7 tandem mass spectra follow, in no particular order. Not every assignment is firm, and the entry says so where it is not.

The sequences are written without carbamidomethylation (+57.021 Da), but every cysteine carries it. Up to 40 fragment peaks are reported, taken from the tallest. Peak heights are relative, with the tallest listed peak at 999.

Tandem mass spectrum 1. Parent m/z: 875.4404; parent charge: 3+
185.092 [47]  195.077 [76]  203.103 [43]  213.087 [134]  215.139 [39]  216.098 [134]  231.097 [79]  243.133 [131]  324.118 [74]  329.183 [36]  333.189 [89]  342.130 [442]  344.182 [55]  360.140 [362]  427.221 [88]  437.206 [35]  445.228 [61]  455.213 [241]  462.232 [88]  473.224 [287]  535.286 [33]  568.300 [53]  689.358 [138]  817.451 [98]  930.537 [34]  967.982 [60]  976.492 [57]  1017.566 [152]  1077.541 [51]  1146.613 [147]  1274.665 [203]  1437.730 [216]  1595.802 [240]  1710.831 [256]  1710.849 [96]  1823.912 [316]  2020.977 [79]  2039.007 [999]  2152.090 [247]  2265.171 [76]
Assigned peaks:
a2: 203.10
b2-18: 213.09
internal EL-28: 215.14
internal SQ: 216.10
b2: 231.10
internal EL: 243.13
internal ISQ: 329.18
y3: 333.19
b3-18: 342.13
internal TEL: 344.18
b3: 360.14
a4: 445.23
b4-18: 455.21
y4: 462.23
b4: 473.22
b5-18: 568.30
y6: 689.36
y7: 817.45
y8: 930.54
y17-17^2+: 967.98
y17^2+: 976.49
y9: 1017.57
y10: 1146.61
y11: 1274.67
y12: 1437.73
y14: 1595.80
y15: 1710.83
y16: 1823.91
y18-18: 2020.98
y18: 2039.01
y19: 2152.09
y20: 2265.17
Ranking: {"ETELISQIDSAYQESLKNLEASR": "99%"}
Molecular formula: C111H182N30O43
Protein: A-type ATP synthase subunit E (atpE, A0A060HIZ5)
Residues the ladder does not order: E1-T2, S10-A11, N18-L19, A21-R23

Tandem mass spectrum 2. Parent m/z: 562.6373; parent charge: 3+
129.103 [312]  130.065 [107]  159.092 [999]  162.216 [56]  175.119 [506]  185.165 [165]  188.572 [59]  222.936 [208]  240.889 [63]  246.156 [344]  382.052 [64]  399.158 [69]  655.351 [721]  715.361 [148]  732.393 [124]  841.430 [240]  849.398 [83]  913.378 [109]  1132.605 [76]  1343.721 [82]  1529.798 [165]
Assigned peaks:
imm. W: 159.09
y1: 175.12
b7: 655.35
y6-17: 715.36
y6: 732.39
b8: 841.43
y14: 1529.80
Ranking: {"RAIGGAEWITGWGRR": "90%"}
Molecular formula: C75H116N26O19
Protein: Putative beta-lactamase domain protein (NVIE_022450, A0A060HSR7)
Residues the ladder does not order: A2-E7, T10-R14

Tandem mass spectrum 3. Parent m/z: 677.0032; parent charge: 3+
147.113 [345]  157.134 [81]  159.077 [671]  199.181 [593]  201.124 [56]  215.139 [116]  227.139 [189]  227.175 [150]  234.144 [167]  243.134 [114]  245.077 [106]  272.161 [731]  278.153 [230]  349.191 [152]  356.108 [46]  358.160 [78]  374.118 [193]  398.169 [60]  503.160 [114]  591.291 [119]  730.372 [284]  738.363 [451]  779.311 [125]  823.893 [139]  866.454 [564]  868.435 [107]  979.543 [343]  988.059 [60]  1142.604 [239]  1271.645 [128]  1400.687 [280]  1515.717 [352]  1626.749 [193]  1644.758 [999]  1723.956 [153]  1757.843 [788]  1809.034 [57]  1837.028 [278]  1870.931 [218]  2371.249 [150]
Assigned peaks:
y1: 147.11
b2: 159.08
internal LI-28: 199.18
internal IE-28: 215.14
internal LI: 227.18
internal IE: 243.13
internal ED: 245.08
b3: 272.16
y2: 278.15
y3: 349.19
internal EDE-18: 356.11
internal IED: 358.16
internal EDE: 374.12
internal EDEE: 503.16
y5: 591.29
y6: 738.36
y7: 866.45
y8: 979.54
y9: 1142.60
y10: 1271.65
y11: 1400.69
y12: 1515.72
y13-18: 1626.75
y13: 1644.76
y14: 1757.84
y15: 1870.93
Ranking: {"SALIEDEEYLKFNQAMK": "99%"}
Molecular formula: C90H141N21O30S
Protein: Uncharacterized protein (NVIE_005330, A0A060HDC1)
Residues the ladder does not order: S1-A2, N13-Q14

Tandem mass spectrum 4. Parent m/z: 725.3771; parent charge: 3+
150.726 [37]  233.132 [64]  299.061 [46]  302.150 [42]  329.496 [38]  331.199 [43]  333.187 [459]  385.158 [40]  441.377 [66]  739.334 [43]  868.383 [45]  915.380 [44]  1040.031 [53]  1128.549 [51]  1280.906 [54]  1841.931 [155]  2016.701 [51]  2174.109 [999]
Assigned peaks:
y3: 333.19
y7: 739.33
y8: 868.38
y10: 1128.55
b16: 1841.93
p: 2174.11
Ranking: {"RELGRHPSIFLEGFSDGTR": "60%"}

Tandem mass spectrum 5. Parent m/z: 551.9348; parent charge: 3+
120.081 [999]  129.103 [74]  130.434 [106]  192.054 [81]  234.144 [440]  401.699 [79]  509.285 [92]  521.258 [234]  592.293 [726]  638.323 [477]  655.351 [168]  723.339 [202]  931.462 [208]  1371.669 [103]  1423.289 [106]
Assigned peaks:
imm. F: 120.08
y1-18: 129.10
y2: 234.14
b4-17: 509.29
y5: 521.26
y6: 592.29
b5-17: 638.32
b5: 655.35
y7: 723.34
b7: 931.46
Ranking: {"QLRQEFEMASAESK": "90%"}
Molecular formula: C69H112N20O25S
Protein: Acetyl-CoA/propionyl-CoA carboxylase, biotin carboxylation subunit (accC, A0A060HJZ9)
Residues the ladder does not order: Q1-E5, F6-E7, S10-E12, S13-K14

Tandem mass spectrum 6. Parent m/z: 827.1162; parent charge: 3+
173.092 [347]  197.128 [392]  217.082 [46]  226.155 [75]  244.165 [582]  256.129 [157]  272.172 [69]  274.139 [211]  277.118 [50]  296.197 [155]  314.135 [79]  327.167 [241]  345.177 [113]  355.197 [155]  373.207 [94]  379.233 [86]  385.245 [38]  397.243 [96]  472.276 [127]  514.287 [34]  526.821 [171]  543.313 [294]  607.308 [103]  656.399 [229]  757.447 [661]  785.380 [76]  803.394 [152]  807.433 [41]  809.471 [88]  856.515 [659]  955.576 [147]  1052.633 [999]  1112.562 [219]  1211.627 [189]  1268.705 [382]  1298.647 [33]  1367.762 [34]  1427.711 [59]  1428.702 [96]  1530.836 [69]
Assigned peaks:
b2: 173.09
internal PV: 197.13
internal ES: 217.08
y2-18: 226.16
y2: 244.17
b3-18: 256.13
b3: 274.14
internal FE: 277.12
internal PVV: 296.20
internal SEP: 314.14
b4-18: 327.17
b4: 345.18
y3-18: 355.20
y3: 373.21
internal VTIA: 385.25
internal PVVT: 397.24
y4: 472.28
y10^2+: 526.82
y5: 543.31
y6: 656.40
y7: 757.45
b8-18: 803.39
y8: 856.52
y9: 955.58
y10: 1052.63
b10: 1112.56
b11: 1211.63
y12: 1268.71
b12: 1298.65
y13: 1367.76
b13: 1427.71
y14: 1530.84
Ranking: {"TATAFESIKYVSEPVVTIAVEPK": "99%"}
Molecular formula: C114H183N25O36
Protein: Elongation factor 2 (fusA, A0A060HQK7)
Residues the ladder does not order: T1-A2, F5-K9, P22-K23

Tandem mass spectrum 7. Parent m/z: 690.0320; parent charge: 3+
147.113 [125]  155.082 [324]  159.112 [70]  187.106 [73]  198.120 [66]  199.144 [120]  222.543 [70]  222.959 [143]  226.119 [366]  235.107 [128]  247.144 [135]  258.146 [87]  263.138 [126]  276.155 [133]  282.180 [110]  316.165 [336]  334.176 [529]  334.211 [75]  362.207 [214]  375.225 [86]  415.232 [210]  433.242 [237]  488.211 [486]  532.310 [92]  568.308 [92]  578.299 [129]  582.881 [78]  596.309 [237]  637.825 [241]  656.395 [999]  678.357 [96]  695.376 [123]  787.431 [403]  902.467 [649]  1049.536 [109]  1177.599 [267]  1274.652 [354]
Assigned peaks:
y1: 147.11
internal PG: 155.08
a2: 159.11
b2: 187.11
internal VV: 199.14
internal PGA: 226.12
internal SF: 235.11
internal FV: 247.14
y2-18: 258.15
internal VY: 263.14
y2: 276.16
internal PLA: 282.18
b3-18: 316.17
b3: 334.18
internal VVY: 362.21
y3: 375.23
b4-18: 415.23
b4: 433.24
internal PGAFD: 488.21
b5: 532.31
y12^2+: 637.83
y6: 656.40
y13-18^2+: 678.36
b6: 695.38
y7: 787.43
y8: 902.47
y9: 1049.54
y11: 1177.60
y12: 1274.65
Ranking: {"VSFVVYVPGAFDMPLAVEK": "99%"}
Molecular formula: C99H150N20O26S
Protein: 6,7-dimethyl-8-ribityllumazine synthase (ribH, A0A060HIQ7)
Residues the ladder does not order: V1-S2, G9-A10, P14-A16

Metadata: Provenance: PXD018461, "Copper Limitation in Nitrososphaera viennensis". The analysed material came from Nitrososphaera viennensis EN76. Proteins were digested with trypsin. The experiment used Q Exactive Plus as its mass spectrometer. Note that fragments of known charge are reported as if singly charged.